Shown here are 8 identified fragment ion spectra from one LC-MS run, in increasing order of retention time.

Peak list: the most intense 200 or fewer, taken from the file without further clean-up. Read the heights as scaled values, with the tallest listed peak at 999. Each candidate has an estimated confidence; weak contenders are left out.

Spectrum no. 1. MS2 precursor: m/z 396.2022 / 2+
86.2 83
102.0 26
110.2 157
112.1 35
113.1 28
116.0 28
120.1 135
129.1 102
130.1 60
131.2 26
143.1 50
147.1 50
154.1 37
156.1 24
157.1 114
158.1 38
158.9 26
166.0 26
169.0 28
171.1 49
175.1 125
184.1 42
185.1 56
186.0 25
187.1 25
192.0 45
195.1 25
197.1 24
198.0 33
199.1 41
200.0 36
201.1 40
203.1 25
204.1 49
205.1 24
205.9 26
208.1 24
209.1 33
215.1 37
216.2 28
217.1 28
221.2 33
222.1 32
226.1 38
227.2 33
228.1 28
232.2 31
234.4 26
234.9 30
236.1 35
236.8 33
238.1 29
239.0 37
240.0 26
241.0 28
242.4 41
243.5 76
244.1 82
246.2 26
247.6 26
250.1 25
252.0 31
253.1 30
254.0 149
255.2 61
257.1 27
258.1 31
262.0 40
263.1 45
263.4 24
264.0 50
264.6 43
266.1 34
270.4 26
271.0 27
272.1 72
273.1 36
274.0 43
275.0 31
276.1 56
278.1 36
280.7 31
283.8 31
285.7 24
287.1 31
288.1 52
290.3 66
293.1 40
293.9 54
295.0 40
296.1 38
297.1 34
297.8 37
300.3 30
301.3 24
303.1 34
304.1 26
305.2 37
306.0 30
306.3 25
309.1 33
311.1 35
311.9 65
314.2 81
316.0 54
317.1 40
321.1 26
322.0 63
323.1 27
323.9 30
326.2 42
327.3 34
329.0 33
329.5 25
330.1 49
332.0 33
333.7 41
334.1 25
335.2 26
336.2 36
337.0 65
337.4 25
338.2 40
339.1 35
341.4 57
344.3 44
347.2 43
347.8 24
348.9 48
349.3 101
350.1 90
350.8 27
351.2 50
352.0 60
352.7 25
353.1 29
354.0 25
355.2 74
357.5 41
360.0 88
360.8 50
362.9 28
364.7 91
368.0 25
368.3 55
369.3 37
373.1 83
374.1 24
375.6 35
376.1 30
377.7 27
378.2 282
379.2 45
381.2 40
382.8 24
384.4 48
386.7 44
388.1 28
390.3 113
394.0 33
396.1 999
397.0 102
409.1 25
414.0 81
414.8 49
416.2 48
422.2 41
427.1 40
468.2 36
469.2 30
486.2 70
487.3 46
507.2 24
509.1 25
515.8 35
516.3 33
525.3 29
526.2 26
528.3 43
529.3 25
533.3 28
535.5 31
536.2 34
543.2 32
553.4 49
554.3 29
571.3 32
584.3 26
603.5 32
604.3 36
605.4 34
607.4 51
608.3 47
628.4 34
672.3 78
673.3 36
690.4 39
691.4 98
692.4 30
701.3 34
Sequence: ALSM[Oxidation]PEK
How sure: 0.98
Theoretical neutral mass: 790.3895 Da
Mass error: +0.4 ppm
From protein: F-box only protein 7 (FBXO7, Q9Y3I1)
Precursor neutral mass: 790.390 Da
Order not shown by the fragments: A1-L2
Ions assigned: 129.1 y_1-H2O, 147.1 y_1, 157.1 a_2, 185.1 b_2, 254.0 b_3-H2O, 272.1 b_3, 276.1 y_2, 373.1 y_3, 374.1 y_3 M+1, 516.3 b_5, 607.4 y_5

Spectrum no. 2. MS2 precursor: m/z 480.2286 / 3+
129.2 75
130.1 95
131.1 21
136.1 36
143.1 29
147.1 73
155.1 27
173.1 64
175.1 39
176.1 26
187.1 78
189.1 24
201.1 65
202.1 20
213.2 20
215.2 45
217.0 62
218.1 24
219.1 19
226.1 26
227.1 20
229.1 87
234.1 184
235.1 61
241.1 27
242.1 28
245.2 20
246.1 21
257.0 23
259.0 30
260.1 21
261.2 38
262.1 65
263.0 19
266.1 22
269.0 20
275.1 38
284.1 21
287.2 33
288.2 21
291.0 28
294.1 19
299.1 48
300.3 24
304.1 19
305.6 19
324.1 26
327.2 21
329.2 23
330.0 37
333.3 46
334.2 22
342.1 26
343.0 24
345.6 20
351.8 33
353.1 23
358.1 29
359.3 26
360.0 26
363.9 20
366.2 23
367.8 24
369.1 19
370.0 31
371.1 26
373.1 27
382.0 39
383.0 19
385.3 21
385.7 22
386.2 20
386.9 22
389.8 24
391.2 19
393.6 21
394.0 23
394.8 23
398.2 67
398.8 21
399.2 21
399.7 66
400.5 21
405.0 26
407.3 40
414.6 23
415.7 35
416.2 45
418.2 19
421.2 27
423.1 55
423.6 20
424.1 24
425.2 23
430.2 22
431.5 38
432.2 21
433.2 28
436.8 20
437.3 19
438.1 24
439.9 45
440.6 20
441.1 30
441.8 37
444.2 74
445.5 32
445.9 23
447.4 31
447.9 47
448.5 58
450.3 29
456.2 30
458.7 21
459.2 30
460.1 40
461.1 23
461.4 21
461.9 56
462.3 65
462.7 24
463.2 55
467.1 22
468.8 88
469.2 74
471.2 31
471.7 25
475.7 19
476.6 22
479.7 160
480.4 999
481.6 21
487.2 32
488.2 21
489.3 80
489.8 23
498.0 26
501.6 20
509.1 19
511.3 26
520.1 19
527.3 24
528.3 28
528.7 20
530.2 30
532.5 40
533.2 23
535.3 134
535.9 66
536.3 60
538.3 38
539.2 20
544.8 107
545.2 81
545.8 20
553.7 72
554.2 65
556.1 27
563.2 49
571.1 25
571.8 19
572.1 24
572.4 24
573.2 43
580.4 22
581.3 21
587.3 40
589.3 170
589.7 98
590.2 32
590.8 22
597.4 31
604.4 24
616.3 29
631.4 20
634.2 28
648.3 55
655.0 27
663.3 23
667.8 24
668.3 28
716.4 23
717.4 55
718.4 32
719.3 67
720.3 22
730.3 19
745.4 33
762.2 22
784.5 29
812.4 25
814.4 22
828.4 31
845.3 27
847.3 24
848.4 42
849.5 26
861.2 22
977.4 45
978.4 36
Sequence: NFAEEEAIHHNK
How sure: 0.99
Theoretical neutral mass: 1437.6637 Da
Mass error: +0.2 ppm
From protein: L-lactate dehydrogenase A-like 6A (LDHAL6A, Q6ZMR3)
Precursor neutral mass: 1437.664 Da
Order not shown by the fragments: N1-F2
Ions assigned: 147.1 y_1, 234.1 a_2, 261.2 y_2, 262.1 b_2, 398.2 y_3, 462.3 b_4, 489.3 y_8++, 535.3 y_4, 545.2 y_9-NH3++ or y_9-H2O++, 553.7 y_9++, 589.3 y_10++, 648.3 y_5, 719.3 y_6, 848.4 y_7, 849.5 y_7 M+1, 977.4 y_8

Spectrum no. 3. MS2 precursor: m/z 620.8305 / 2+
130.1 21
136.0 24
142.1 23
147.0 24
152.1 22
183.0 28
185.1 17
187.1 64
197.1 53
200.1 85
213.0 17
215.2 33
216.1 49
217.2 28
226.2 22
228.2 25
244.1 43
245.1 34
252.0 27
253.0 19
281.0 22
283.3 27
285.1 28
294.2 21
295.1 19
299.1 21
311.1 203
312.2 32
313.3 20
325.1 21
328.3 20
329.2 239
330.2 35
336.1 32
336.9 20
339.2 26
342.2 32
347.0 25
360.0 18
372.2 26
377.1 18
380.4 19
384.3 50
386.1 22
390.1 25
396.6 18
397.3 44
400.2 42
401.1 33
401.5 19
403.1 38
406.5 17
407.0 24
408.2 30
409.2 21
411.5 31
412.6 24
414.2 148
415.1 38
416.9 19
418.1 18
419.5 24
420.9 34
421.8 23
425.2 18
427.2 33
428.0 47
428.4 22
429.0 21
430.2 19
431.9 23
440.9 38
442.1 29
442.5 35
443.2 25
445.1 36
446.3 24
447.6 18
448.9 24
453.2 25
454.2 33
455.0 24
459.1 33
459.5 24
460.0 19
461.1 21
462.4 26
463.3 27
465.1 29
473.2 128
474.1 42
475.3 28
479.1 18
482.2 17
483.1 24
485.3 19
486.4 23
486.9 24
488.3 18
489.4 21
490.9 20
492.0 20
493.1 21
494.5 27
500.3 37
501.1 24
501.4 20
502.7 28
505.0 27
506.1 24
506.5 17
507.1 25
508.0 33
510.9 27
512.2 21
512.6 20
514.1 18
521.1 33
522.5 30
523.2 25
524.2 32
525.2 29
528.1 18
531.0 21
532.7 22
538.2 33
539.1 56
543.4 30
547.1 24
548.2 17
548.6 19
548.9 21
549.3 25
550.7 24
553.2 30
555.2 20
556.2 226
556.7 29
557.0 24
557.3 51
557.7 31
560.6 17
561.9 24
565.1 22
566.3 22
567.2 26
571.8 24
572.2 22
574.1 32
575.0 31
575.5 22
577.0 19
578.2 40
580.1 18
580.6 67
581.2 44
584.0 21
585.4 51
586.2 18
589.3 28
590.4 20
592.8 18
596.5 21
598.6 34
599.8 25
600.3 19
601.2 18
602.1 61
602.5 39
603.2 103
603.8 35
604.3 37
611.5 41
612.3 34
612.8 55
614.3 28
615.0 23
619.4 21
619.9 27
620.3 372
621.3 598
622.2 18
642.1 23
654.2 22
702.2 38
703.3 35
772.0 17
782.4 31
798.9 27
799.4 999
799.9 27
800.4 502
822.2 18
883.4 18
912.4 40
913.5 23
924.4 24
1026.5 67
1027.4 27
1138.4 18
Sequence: LTNIPSDQQPK
How sure: 0.99
Theoretical neutral mass: 1239.6459 Da
Mass error: +0.4 ppm
From protein: Inactive protein-arginine deiminase type-6 (PADI6, Q6TGC4)
Precursor neutral mass: 1239.646 Da
Order not shown by the fragments: L1-T2, P5-D7, P10-K11
Ions assigned: 187.1 a_2, 197.1 b_2-H2O, 215.2 b_2, 244.1 y_2, 311.1 b_3-H2O, 329.2 b_3, 372.2 y_3, 414.2 a_4, 500.3 y_4, 799.4 y_7, 1026.5 y_9, 1027.4 y_9 M+1

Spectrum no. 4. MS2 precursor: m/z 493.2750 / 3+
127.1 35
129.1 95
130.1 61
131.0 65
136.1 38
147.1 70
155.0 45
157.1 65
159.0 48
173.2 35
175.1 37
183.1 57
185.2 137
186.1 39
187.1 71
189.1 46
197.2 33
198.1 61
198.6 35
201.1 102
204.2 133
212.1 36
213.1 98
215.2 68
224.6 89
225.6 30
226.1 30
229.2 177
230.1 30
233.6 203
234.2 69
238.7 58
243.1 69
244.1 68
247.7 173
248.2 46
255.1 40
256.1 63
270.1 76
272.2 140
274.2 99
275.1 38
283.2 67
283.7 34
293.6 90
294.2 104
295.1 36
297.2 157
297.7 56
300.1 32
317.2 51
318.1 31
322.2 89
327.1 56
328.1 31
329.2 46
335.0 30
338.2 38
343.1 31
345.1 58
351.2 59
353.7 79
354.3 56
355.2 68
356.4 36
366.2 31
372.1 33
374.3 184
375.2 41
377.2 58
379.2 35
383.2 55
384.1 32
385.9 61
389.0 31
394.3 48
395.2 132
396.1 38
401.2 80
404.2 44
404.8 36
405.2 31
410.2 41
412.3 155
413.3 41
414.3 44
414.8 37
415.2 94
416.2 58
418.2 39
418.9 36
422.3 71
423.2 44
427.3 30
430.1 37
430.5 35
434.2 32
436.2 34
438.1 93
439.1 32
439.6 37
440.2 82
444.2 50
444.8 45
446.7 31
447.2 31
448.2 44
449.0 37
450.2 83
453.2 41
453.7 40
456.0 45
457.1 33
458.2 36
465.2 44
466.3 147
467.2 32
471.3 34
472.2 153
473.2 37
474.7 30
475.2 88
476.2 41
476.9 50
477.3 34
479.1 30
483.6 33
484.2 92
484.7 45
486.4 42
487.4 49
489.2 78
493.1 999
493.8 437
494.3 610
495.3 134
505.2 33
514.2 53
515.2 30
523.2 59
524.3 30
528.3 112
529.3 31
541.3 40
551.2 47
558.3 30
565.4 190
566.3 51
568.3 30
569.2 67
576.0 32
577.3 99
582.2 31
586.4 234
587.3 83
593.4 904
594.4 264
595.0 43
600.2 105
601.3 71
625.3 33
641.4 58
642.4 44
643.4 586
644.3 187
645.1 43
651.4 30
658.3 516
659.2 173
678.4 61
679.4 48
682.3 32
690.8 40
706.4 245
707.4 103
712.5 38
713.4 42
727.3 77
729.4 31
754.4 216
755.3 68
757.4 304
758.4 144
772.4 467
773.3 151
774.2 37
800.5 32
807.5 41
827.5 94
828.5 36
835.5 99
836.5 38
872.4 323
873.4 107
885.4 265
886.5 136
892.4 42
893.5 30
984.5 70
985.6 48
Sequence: RHTVVLEGPDGIGK
How sure: 0.99
Theoretical neutral mass: 1476.8049 Da
Mass error: -1.2 ppm
From protein: NACHT, LRR and PYD domains-containing protein 9 (NLRP9, Q7RTR0)
Precursor neutral mass: 1476.803 Da
Order not shown by the fragments: R1-H2
Ions assigned: 129.1 a_1 or y_1-H2O, 147.1 y_1, 204.2 y_2, 247.7 b_4++, 293.6 y_6++, 294.2 b_2, 297.2 b_5++, 317.2 y_3, 322.2 y_7++, 353.7 b_6++, 374.3 y_4, 375.2 y_4 M+1, 395.2 b_3, 396.1 b_3 M+1, 466.3 a_4, 472.2 y_5-NH3, 473.2 y_5-NH3 M+1, 489.2 y_5, 565.4 a_5, 586.4 y_6, 587.3 y_6 M+1, 593.4 b_5, 594.4 b_5 M+1, 643.4 y_7, 644.3 y_7 M+1, 706.4 b_6, 707.4 b_6 M+1, 772.4 y_8, 773.3 y_8 M+1, 835.5 b_7, 836.5 b_7 M+1, 885.4 y_9, 886.5 y_9 M+1, 984.5 y_10, 985.6 y_10 M+1

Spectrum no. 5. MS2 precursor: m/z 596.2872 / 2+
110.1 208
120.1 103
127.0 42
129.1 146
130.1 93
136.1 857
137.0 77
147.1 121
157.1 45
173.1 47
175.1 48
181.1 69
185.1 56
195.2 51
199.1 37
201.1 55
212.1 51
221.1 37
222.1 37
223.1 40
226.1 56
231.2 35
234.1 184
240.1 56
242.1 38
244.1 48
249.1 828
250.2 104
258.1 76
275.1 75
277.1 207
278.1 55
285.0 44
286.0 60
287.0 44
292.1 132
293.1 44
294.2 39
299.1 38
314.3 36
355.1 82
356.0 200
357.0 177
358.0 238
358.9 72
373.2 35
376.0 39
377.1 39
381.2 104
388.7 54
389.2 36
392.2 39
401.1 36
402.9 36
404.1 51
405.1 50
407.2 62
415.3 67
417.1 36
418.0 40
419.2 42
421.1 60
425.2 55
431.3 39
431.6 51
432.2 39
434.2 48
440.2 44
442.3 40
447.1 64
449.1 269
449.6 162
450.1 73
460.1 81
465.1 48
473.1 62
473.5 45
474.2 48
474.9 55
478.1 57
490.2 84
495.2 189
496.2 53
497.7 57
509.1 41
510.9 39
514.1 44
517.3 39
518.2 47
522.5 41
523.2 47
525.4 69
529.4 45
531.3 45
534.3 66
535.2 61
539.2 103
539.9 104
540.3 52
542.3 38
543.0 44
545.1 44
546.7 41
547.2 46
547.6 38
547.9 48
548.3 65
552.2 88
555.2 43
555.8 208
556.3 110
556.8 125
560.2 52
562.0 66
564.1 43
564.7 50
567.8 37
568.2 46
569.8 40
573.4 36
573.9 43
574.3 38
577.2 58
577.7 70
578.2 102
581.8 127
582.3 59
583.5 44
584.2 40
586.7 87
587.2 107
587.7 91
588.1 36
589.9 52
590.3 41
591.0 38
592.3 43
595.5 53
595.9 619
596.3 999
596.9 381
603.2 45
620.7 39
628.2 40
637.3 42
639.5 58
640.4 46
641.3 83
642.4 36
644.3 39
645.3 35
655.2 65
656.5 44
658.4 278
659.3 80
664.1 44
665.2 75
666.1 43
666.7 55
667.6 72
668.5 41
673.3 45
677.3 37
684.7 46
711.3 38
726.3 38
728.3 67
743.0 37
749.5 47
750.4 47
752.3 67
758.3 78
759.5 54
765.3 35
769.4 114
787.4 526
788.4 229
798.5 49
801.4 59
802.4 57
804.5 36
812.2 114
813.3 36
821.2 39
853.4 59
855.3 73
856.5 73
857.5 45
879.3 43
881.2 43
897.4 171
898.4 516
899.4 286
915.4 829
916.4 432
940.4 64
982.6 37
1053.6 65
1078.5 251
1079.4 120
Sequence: LYQEYNFSK
How sure: 0.99
Theoretical neutral mass: 1190.5608 Da
Mass error: -0.8 ppm
From protein: E3 ubiquitin-protein ligase CCNB1IP1 (CCNB1IP1, Q9NPC3)
Precursor neutral mass: 1190.560 Da
Order not shown by the fragments: none
Ions assigned: 120.1 Imm-F, 129.1 y_1-H2O, 136.1 Imm-Y, 147.1 y_1, 234.1 y_2, 249.1 a_2, 277.1 b_2, 381.2 y_3, 495.2 y_4, 496.2 y_4 M+1, 517.3 b_4-NH3, 534.3 b_4, 539.9 y_8++, 587.2 p-H2O++, 641.3 y_5-NH3, 642.4 y_5-NH3 M+1, 658.4 y_5, 659.3 y_5 M+1, 769.4 y_6-H2O, 787.4 y_6, 788.4 y_6 M+1, 897.4 y_7-H2O, 898.4 y_7-NH3, 899.4 y_7-NH3 M+1, 915.4 y_7, 916.4 y_7 M+1, 940.4 b_7-H2O, 1078.5 y_8, 1079.4 y_8 M+1

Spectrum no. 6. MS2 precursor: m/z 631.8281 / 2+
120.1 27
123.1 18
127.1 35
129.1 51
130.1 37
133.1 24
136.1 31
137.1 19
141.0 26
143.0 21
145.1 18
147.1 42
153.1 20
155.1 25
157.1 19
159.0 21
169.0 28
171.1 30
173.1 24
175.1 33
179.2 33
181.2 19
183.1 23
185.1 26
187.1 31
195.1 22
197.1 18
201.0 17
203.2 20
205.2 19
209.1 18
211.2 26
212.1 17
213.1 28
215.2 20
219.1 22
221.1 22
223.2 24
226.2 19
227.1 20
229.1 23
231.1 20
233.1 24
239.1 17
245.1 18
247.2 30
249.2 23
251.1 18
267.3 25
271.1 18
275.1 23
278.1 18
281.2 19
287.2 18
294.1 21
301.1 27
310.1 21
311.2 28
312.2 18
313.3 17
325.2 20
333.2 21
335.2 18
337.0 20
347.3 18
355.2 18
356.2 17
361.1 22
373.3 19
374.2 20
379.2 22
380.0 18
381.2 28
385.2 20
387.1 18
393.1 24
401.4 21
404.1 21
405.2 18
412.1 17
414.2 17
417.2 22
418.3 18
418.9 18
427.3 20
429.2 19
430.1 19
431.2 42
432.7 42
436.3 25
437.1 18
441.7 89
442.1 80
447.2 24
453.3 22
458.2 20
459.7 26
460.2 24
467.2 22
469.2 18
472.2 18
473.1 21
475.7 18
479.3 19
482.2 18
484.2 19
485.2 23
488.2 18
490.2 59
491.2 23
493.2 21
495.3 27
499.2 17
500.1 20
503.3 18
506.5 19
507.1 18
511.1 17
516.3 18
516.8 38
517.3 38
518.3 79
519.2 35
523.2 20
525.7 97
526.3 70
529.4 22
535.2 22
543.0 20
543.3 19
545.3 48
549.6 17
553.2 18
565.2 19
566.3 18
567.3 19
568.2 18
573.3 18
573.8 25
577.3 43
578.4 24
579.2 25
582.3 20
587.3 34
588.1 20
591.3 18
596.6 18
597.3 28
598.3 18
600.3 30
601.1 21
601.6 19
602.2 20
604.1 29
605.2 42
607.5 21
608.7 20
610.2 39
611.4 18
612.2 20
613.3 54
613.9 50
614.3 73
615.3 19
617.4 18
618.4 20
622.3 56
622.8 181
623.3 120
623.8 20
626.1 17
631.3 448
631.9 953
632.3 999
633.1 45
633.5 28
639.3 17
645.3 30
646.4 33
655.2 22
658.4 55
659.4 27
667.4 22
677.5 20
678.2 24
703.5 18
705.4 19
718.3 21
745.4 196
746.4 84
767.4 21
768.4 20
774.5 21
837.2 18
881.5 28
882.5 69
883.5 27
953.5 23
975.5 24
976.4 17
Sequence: [Gln->pyro-Glu]-QTPAHSLEQLR
How sure: 0.99
Theoretical neutral mass: 1261.6415 Da
Mass error: +0.1 ppm
From protein: Oocyte-expressed protein homolog (OOEP, A6NGQ2)
Precursor neutral mass: 1261.642 Da
Order not shown by the fragments: Q1-T2, E8-Q9
Ions assigned: 175.1 y_1, 185.1 a_2, 213.1 b_2, 310.1 b_3, 381.2 b_4, 441.7 y_7++, 518.3 b_5, 519.2 b_5 M+1, 525.7 y_9++, 545.3 y_4, 622.8 p-H2O++, 658.4 y_5, 659.4 y_5 M+1, 718.3 b_7, 745.4 y_6, 746.4 y_6 M+1, 882.5 y_7, 883.5 y_7 M+1, 953.5 y_8, 975.5 b_9, 976.4 b_9 M+1

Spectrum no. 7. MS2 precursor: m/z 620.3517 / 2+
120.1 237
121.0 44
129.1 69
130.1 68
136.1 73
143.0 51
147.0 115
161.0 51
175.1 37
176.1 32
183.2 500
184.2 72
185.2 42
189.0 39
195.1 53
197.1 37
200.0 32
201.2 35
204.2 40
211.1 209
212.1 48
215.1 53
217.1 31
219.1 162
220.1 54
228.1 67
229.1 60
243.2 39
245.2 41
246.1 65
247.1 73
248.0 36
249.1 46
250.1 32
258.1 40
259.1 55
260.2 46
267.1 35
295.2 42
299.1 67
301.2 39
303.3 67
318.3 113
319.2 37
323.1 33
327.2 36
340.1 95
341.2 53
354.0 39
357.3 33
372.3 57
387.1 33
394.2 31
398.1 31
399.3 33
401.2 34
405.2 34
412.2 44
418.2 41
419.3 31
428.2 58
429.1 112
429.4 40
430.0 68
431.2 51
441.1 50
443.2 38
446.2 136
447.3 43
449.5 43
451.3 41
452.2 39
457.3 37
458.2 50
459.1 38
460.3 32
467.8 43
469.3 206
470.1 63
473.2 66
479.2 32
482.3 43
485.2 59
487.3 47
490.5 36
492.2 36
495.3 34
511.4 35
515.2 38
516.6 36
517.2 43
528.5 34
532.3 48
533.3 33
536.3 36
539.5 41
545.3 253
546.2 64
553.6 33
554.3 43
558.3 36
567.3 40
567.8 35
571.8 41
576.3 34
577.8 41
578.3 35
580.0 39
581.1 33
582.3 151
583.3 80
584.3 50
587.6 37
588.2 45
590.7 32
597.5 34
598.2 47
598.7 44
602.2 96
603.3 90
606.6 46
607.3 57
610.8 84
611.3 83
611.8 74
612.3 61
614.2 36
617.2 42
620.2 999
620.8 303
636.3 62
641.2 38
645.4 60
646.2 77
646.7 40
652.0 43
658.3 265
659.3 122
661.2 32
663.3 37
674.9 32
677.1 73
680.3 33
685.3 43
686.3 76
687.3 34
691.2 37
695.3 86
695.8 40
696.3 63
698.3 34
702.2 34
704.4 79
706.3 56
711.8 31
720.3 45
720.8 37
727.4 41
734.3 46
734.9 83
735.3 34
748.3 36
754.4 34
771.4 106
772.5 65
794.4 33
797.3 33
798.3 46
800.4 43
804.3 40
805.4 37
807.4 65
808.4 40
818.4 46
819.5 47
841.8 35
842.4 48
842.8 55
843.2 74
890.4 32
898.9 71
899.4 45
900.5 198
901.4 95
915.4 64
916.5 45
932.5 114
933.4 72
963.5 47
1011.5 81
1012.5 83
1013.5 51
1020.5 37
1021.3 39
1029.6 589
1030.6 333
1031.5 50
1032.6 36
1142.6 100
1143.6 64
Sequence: PIEEIIVQNGK
How sure: 0.90
Theoretical neutral mass: 1238.6871 Da
Mass error: +1.4 ppm
Precursor neutral mass: 1238.689 Da
Order not shown by the fragments: none
Ions assigned: 129.1 y_1-H2O, 147.0 y_1, 183.2 a_2, 204.2 y_2, 211.1 b_2, 318.3 y_3, 340.1 b_3, 428.2 y_4-H2O, 441.1 a_4, 446.2 y_4, 447.3 y_4 M+1, 469.3 b_4, 470.1 b_4 M+1, 545.3 y_5, 546.2 y_5 M+1, 582.3 b_5, 611.3 p-H2O++, 658.3 y_6, 659.3 y_6 M+1, 695.3 b_6, 771.4 y_7, 772.5 y_7 M+1, 794.4 b_7, 900.5 y_8, 901.4 y_8 M+1, 1011.5 y_9-H2O, 1012.5 y_9-NH3, 1013.5 y_9-NH3 M+1, 1029.6 y_9, 1030.6 y_9 M+1, 1142.6 y_10, 1143.6 y_10 M+1

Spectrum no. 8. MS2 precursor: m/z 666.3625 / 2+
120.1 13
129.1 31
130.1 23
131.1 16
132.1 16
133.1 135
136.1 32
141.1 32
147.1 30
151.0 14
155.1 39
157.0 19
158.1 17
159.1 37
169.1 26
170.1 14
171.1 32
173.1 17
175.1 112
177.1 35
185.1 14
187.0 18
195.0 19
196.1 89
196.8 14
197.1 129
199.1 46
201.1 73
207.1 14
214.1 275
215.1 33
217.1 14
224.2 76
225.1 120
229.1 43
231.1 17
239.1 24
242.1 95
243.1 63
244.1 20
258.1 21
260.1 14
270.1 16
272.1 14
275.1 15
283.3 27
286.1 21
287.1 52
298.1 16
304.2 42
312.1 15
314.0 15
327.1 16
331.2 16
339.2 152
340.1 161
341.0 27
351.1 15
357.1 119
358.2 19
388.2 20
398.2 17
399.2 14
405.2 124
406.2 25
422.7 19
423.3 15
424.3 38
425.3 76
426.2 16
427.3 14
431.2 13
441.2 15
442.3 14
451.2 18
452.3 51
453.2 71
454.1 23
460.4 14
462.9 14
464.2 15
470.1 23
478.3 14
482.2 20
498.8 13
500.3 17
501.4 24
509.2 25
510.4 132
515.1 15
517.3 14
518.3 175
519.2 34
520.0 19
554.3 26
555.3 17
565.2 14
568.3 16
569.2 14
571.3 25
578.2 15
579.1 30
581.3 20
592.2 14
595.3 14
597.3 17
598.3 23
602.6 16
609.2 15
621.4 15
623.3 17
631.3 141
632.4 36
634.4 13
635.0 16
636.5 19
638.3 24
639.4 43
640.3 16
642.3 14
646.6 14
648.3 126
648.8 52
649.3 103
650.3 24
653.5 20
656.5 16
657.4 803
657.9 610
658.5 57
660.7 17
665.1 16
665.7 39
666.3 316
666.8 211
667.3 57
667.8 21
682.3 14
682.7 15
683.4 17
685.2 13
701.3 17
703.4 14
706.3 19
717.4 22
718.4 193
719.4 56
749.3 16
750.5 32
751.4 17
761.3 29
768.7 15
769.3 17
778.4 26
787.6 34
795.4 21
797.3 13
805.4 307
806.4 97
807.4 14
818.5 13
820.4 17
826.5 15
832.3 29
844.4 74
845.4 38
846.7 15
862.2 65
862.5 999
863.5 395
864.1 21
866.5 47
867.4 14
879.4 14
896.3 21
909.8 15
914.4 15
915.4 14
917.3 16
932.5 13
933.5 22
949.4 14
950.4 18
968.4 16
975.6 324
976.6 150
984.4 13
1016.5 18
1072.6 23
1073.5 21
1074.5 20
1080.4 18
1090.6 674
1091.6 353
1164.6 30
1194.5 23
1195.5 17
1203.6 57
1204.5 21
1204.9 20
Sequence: QLDLGSSILTER
How sure: 0.99
Theoretical neutral mass: 1330.7092 Da
Mass error: +0.9 ppm
From protein: NACHT, LRR and PYD domains-containing protein 5 (NLRP5, P59047)
Precursor neutral mass: 1330.710 Da
Order not shown by the fragments: none
Ions assigned: 175.1 y_1, 214.1 a_2, 224.2 b_2-H2O, 225.1 b_2-NH3, 242.1 b_2, 286.1 y_2-H2O, 304.2 y_2, 339.2 b_3-H2O, 340.1 b_3-NH3, 357.1 b_3, 358.2 b_3 M+1, 405.2 y_3, 406.2 y_3 M+1, 452.3 b_4-H2O, 453.2 b_4-NH3, 454.1 b_4-NH3 M+1, 509.2 b_5-H2O, 510.4 b_5-NH3, 518.3 y_4, 519.2 y_4 M+1, 631.3 y_5, 632.4 y_5 M+1, 657.4 p-H2O++, 718.4 y_6, 719.4 y_6 M+1, 805.4 y_7, 806.4 y_7 M+1, 844.4 y_8-H2O, 862.5 y_8, 863.5 y_8 M+1, 975.6 y_9, 976.6 y_9 M+1, 1072.6 y_10-H2O, 1090.6 y_10, 1091.6 y_10 M+1, 1203.6 y_11, 1204.5 y_11 M+1

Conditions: The sample was obtained from Homo sapiens. Guanidine hydrochloride lysis, LysC/trypsin digestion, C18 desalting; label-free DDA on EASY-nLC 1200 with 50-cm C18 column coupled to Orbitrap Eclipse, HCD fragmentation with ion trap detection. Recorded for this sample: clinical group: ovarian surgery patients. Digest: trypsin. Fragmentation was carried out by HCD, with Orbitrap Eclipse as the instrument. Fragment tolerance: 0.5 m/z.